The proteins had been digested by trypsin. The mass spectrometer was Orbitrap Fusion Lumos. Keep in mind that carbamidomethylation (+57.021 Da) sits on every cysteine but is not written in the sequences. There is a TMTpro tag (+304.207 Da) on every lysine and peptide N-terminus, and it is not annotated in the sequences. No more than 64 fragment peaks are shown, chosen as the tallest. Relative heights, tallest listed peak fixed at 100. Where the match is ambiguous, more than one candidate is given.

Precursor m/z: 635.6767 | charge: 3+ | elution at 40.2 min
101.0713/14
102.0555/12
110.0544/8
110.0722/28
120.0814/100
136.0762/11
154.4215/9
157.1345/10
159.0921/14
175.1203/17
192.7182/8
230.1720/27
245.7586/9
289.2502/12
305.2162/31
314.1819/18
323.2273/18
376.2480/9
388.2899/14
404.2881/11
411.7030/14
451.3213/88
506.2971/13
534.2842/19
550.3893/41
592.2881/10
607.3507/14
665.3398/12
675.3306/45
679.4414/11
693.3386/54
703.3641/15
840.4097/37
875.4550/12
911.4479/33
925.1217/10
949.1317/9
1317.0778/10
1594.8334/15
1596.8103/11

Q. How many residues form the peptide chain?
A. The peptide is 12 residues long.

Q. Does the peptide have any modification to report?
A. No, none to report.

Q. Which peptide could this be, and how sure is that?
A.
1. DDGTFALDSEVK (prob. 99%)

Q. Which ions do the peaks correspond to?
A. 102.0555 [imm(E)]; 120.0814 [imm(F)]; 305.2162 [cleaved tag]; 451.3213 [y1+]; 550.3893 [y2+]; 592.2881 [b3+]; 665.3398 [a4+]; 675.3306 [b4-H2O+]; 693.3386 [b4+]; 840.4097 [b5+]; 911.4479 [b6+]